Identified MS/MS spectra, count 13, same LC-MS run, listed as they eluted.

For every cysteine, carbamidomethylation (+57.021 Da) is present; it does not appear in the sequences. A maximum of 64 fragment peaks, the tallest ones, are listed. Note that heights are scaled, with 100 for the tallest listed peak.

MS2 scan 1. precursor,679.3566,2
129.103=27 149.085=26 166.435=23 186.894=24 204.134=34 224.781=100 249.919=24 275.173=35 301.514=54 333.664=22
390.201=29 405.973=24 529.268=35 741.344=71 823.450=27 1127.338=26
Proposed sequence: RATAEPDVKDAGK - high, 90%
Calculated monoisotopic mass: 1356.6997 Da
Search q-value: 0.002
Peak identities: 741.344: b7, 529.268: b5, 275.173: y3, 204.134: y2, 390.201: y4, 129.103: y1-H2O

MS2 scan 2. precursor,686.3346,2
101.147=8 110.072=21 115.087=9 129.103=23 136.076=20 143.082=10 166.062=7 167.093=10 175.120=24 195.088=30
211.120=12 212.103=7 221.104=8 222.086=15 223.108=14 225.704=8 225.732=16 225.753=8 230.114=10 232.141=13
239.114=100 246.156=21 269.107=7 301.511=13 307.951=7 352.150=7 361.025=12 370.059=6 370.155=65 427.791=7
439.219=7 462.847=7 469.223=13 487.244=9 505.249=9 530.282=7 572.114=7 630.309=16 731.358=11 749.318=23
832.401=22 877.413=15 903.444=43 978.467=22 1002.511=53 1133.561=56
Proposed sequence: THMVATTGGFHGR - very high, 99%
Calculated monoisotopic mass: 1370.6514 Da
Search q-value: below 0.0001
Peak identities: 239.114: b2, 370.155: b3, 1133.561: y11, 1002.511: y10, 903.444: y9, 195.088: internal-HG, 175.120: y1, 832.401: y8, 110.072: imm(H), 630.309: y6, 232.141: y2, 469.223: b4, 211.120: a2, 731.358: y7, 167.093: internal-HG-CO, 221.104: b2-H2O, 269.107: internal-HM

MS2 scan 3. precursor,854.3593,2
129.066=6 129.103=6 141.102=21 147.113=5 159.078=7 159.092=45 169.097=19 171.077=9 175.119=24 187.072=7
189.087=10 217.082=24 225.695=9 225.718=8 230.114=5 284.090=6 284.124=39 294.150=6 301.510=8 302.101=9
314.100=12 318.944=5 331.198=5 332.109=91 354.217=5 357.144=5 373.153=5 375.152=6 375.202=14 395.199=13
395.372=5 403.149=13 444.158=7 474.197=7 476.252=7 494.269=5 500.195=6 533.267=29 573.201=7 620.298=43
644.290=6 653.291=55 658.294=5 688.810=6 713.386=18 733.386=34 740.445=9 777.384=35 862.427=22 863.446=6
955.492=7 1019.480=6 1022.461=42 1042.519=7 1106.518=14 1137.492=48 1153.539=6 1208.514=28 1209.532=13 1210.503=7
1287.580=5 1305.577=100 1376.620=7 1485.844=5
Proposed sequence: TDEGPADCELSGTAER - very high, 99%
Calculated monoisotopic mass: 1706.7054 Da
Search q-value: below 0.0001
Peak identities: 1305.577: y12, 653.291: y12(2+), 1137.492: y10, 620.298: y6, 1022.461: y9, 284.124: internal-EGP, 733.386: y7, 533.267: y5, 1208.514: y11, 217.082: b2, 175.119: y1, 862.427: y8, 141.102: internal-PA-CO, 169.097: internal-PA, 375.202: y3, 403.149: b4, 189.087: a2, 302.101: internal-DEG, 476.252: y4, 573.201: internal-PADCE, 159.078: internal-GT, 187.072: internal-EG, 444.158: internal-PADC, 375.152: a4, 500.195: b5, 644.290: y12-H2O(2+), 284.090: internal-DEG-H2O, 1287.580: y12-H2O, 230.114: internal-GTA

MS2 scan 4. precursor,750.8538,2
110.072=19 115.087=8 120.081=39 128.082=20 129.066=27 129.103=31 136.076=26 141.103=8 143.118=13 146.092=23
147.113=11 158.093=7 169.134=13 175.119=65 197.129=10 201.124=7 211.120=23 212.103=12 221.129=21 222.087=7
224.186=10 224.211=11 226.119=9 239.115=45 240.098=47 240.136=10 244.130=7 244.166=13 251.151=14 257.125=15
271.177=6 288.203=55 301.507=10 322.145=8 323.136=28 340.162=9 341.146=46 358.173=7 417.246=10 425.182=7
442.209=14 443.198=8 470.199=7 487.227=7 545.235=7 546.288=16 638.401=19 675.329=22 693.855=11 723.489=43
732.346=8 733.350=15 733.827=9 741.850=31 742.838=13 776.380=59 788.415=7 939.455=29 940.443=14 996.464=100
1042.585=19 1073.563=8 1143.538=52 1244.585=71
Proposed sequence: QQTFGYTEEELR - very high, 99%
Calculated monoisotopic mass: 1499.6892 Da
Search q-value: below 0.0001
Peak identities: 996.464: y8, 1244.585: y10, 175.119: y1, 776.380: y6, 288.203: y2, 1143.538: y9, 240.098: b2-NH3, 341.146: b3-NH3, 239.115: b2-H2O, 120.081: imm(F), 741.850: precursor-H2O(2+), 136.076: imm(Y), 675.329: y5, 546.288: y4, 257.125: b2, 417.246: y3, 340.162: b3-H2O, 358.173: b3, 158.093: y1-NH3, 545.235: b5-NH3, 487.227: b4-H2O, 271.177: y2-NH3

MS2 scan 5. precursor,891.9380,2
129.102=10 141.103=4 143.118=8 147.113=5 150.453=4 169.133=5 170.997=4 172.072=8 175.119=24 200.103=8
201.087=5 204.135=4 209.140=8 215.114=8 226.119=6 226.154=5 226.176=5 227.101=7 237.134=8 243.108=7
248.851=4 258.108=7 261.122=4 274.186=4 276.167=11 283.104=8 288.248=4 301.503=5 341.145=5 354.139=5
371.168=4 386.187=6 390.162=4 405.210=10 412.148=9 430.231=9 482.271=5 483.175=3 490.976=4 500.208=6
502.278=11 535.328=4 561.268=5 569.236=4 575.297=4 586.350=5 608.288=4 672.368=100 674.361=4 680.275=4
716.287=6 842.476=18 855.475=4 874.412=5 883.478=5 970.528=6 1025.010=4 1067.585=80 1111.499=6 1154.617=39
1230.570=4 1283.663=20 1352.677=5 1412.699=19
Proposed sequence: GGGAQEESPQGLPGLTER - very high, 99%
Calculated monoisotopic mass: 1781.8544 Da
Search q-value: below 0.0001
Peak identities: 672.368: y6, 1067.585: y10, 1154.617: y11, 175.119: y1, 1283.663: y12, 1412.699: y13, 842.476: y8, 405.210: y3, 172.072: b3, 200.103: internal-AQ, 215.114: a4, 258.108: internal-QE, 243.108: b4, 226.119: internal-PQ, 970.528: y9, 1111.499: b12, 716.287: b8, 500.208: b6, 354.139: b5-NH3, 371.168: b5

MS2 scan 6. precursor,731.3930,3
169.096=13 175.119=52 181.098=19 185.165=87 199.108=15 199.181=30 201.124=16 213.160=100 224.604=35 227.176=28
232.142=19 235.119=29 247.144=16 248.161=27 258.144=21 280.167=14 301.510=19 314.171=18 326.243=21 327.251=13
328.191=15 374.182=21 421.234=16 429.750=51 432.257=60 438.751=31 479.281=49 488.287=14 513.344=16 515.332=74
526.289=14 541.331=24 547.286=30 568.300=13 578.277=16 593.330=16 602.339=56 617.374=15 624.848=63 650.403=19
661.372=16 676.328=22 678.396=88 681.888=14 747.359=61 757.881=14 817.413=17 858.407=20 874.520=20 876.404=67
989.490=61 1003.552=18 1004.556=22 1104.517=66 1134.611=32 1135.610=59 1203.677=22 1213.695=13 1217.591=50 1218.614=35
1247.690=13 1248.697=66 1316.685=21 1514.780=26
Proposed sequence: KGELIHPTVIDIEAEDKER - very high, 99%
Calculated monoisotopic mass: 2191.1485 Da
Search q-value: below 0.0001
Peak identities: 213.160: internal-VI, 678.396: b6, 185.165: internal-VI-CO, 876.404: y7, 1104.517: y9, 747.359: y6, 989.490: y8, 432.257: y3, 602.339: b11(2+), 175.119: y1, 429.750: b8-H2O(2+), 1217.591: y10, 479.281: b9-H2O(2+), 438.751: b8(2+), 547.286: y4, 199.181: internal-LI-CO, 235.119: internal-HP, 227.176: internal-LI, 1514.780: y13, 541.331: b5, 676.328: y5, 1203.677: b11, 374.182: y6(2+), 258.144: internal-KE, 1316.685: y11, 858.407: y7-H2O, 650.403: a6, 181.098: internal-PT-H2O, 314.171: internal-IEA, 817.413: y14-H2O(2+), 593.330: b11-H2O(2+), 661.372: b6-NH3, 201.124: internal-TV, 199.108: internal-PT, 488.287: b9(2+), 526.289: internal-PTVID, 757.881: y13(2+), 169.096: b2-NH3

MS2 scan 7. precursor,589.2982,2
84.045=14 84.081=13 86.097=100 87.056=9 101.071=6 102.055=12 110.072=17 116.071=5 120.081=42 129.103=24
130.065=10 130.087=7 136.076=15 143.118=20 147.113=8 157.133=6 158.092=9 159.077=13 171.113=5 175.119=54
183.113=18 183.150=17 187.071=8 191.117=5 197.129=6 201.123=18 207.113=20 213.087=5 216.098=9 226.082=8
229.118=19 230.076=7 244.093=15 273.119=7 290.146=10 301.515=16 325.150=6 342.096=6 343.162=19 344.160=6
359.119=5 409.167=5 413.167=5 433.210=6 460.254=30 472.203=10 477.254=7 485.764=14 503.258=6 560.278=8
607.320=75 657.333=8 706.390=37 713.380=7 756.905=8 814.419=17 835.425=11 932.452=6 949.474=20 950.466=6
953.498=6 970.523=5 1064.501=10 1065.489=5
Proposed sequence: LDNEVFGLDR - very high, 99%
Calculated monoisotopic mass: 1176.5775 Da
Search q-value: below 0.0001
Peak identities: 86.097: imm(L/I), 607.320: y5, 175.119: y1, 120.081: imm(F), 706.390: y6, 460.254: y4, 949.474: y8, 143.118: internal-GL-CO, 343.162: b3, 229.118: b2, 201.123: a2, 244.093: internal-NE, 84.045: imm(E-H2O), 102.055: imm(E), 835.425: y7, 472.203: b4, 290.146: y2, 1064.501: y9, 87.056: imm(N), 216.098: internal-NE-CO, 158.092: y1-NH3, 226.082: internal-NE-H2O, 230.076: internal-DN, 273.119: y2-NH3, 325.150: b3-H2O, 433.210: internal-EVFG, 932.452: y8-NH3, 171.113: internal-GL, 359.119: internal-DNE

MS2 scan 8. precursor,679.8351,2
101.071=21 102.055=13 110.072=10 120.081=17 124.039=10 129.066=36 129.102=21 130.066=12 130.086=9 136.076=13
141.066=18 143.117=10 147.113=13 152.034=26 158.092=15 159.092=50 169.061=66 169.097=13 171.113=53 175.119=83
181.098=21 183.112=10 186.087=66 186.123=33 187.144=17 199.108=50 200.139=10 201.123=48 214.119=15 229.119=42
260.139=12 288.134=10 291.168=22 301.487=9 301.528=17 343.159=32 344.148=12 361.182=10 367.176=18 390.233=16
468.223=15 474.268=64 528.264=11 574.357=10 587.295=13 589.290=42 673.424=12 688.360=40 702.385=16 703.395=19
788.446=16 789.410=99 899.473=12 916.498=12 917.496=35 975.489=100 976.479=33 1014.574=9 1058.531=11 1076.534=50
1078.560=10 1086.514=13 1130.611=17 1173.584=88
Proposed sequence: GQPTWTVDLADR - high, 90%
Calculated monoisotopic mass: 1357.6626 Da
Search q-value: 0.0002
Peak identities: 975.489: y8, 789.410: y7, 1173.584: y10, 175.119: y1, 169.061: b2-NH3, 186.087: b2, 474.268: y4, 171.113: internal-PT-CO, 199.108: internal-PT, 159.092: imm(W), 1076.534: y9, 201.123: internal-TV, 589.290: y5, 688.360: y6, 181.098: internal-PT-H2O, 101.071: imm(Q), 158.092: a2, 587.295: y10(2+), 260.139: internal-TW-CO, 1058.531: y9-H2O, 288.134: internal-TW, 361.182: y3, 183.112: internal-TV-H2O
Probably co-isolated: VENVEDVLAVGSK, charge 2, m/z 679.86; its peaks: 147.113: y1, 229.119: b2, 291.168: y3, 343.159: b3, 390.233: y4, 574.357: y6, 673.424: y7, 788.446: y8, 917.496: y9, 1130.611: y11

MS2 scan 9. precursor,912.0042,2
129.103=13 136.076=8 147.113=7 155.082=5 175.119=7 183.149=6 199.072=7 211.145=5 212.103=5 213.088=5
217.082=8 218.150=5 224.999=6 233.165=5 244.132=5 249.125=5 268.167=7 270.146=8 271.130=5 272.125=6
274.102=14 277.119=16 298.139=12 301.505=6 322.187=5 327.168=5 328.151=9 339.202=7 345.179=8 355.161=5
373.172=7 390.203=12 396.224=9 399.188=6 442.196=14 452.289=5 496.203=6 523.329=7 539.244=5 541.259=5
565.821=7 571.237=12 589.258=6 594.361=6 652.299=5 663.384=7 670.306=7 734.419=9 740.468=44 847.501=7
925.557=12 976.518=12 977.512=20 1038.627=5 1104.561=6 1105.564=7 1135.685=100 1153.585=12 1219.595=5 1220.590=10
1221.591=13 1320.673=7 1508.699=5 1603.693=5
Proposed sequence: ESVTDGVPLGQPGLALAAK - high, 90%
Calculated monoisotopic mass: 1821.9836 Da
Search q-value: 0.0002
Peak identities: 1135.685: y12, 740.468: y8, 274.102: internal-TDG, 129.103: y1-H2O, 1221.591: b13-NH3 isotope, 925.557: y10, 571.237: b6-H2O, 298.139: b3-H2O, 1220.590: b13-NH3, 396.224: internal-PLGQ, 217.082: b2, 373.172: internal-VTDG, 670.306: b7-H2O, 147.113: y1, 339.202: internal-PGLA, 199.072: b2-H2O, 268.167: internal-PLG, 399.188: b4-H2O, 272.125: internal-DGV, 1038.627: y11, 1219.595: b13-H2O, 452.289: internal-PGLAL, 218.150: y2

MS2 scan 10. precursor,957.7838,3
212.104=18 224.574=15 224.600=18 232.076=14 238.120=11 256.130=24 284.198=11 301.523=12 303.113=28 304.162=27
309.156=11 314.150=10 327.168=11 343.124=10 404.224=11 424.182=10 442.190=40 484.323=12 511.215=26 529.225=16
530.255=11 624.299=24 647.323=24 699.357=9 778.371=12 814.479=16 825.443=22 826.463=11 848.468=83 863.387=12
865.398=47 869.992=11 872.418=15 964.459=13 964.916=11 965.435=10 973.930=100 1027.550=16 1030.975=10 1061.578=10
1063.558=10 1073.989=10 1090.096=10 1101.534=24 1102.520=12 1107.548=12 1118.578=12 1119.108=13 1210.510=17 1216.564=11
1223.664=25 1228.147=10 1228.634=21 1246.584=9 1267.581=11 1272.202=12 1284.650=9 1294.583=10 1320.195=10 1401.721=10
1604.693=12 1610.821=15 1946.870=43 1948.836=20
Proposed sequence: LAVPASADSIPSSAMQEDHVSMGWSAAR - high, 90%
Calculated monoisotopic mass: 2870.3327 Da
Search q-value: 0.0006
Peak identities: 973.930: y18(2+), 865.398: y8, 1946.870: y18, 647.323: y6, 1101.534: y10, 256.130: internal-PAS, 1210.510: y23(2+), 529.225: internal-PASADS, 964.459: y9, 1604.693: y14, 863.387: y25(3+), 778.371: y7, 1216.564: y11, 284.198: b3, 964.916: y18-H2O(2+), 404.224: y4, 238.120: internal-PAS-H2O, 327.168: internal-PASA, 1294.583: y25(2+), 1073.989: y20(2+)

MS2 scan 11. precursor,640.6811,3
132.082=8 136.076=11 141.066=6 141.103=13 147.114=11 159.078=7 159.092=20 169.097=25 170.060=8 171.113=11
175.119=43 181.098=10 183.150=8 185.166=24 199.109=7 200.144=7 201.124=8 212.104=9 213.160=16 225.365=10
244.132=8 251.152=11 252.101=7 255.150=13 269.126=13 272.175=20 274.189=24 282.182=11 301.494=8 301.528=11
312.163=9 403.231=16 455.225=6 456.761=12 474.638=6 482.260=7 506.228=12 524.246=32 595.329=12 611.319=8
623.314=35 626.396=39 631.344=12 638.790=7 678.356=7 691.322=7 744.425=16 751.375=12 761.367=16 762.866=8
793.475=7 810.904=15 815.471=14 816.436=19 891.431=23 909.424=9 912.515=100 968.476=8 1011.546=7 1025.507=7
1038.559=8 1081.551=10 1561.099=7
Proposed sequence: HLDSAVQGTVPALLDEVR - very high, 99%
Calculated monoisotopic mass: 1919.0112 Da
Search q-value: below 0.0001
Peak identities: 912.515: y8, 175.119: y1, 623.314: b6, 524.246: b5, 169.097: internal-PA, 274.189: y2, 891.431: b9-H2O, 403.231: y3, 744.425: y6, 815.471: y7, 141.103: internal-PA-CO, 631.344: y5, 456.761: y8(2+), 751.375: b7, 282.182: internal-PAL, 251.152: b2, 171.113: internal-AV, 312.163: b6(2+), 201.124: internal-TV, 159.078: internal-SA, 455.225: b9(2+), 141.066: internal-SA-H2O

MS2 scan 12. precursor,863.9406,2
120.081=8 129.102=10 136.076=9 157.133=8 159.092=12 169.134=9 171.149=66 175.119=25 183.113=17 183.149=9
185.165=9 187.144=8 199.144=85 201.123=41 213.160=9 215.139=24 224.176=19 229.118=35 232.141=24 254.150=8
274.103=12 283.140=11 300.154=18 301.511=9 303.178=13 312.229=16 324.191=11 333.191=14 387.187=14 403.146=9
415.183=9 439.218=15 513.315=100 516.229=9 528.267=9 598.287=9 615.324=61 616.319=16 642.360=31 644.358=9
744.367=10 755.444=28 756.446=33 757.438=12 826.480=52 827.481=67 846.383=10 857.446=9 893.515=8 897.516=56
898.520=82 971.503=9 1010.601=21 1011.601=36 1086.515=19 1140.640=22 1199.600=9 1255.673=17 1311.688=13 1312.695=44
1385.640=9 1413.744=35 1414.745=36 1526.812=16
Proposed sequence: EVLDAIDNLEPNAWK - very high, 99%
Calculated monoisotopic mass: 1725.8574 Da
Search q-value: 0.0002
Peak identities: 615.324: y5, 201.123: a2, 229.118: b2, 1086.515: y9, 439.218: b4-H2O, 333.191: y2, 159.092: imm(W), 324.191: b3-H2O, 129.102: y1-H2O, 744.367: y6, 598.287: y5-NH3, 1199.600: y10, 528.267: b5, 857.446: y7, 971.503: y8
Probably co-isolated: VVLTGDELAALEPIAGR, charge 2, m/z 862.49; its peaks: 175.119: y1, 199.144: b2, 232.141: y2, 303.178: y3, 312.229: b3, 513.315: y5, 642.360: y6, 755.444: y7, 826.480: y8, 897.516: y9, 1010.601: y10, 1311.688: y13

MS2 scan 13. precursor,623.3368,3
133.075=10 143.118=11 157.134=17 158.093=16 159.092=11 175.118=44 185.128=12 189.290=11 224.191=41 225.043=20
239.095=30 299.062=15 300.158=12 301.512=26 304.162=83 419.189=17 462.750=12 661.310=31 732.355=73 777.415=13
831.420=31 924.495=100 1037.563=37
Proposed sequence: ARPQATLADLVAELDER - high, 90%
Calculated monoisotopic mass: 1866.9799 Da
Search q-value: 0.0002
Peak identities: 924.495: b9, 304.162: y2, 732.355: y6, 175.118: y1, 1037.563: b10, 661.310: y5, 831.420: y7, 157.134: internal-LA-CO, 419.189: y3, 158.093: y1-NH3, 462.750: b9(2+), 300.158: internal-LAD, 185.128: internal-LA

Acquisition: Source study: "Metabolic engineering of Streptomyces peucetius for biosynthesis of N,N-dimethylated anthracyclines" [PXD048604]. Sample: Streptomyces peucetius subsp. caesius. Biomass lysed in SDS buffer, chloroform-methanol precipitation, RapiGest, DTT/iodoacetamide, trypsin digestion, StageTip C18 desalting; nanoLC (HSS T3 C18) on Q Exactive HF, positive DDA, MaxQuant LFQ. Proteolysis was carried out with trypsin. Instrument: Q Exactive HF, HCD.